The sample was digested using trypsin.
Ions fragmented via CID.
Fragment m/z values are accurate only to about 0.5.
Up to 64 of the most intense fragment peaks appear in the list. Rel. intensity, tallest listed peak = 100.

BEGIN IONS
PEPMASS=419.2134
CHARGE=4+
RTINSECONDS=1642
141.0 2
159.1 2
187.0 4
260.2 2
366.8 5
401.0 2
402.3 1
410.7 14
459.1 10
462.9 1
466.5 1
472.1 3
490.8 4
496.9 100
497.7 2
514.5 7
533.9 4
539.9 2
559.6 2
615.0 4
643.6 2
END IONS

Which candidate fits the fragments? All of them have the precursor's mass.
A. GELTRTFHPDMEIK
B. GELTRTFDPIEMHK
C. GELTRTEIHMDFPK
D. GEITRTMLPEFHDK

The answer is A. Counting the matched b and y ions gives 10 for A, 6 for B, 6 for C and 7 for D.

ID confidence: near certain, 99%
Assigned peaks:
  496.9 y12 3+
  459.1 y11 3+
  366.8 y6 2+
  187.0 b2
  472.1 b8 2+
  159.1 a2
  260.2 y2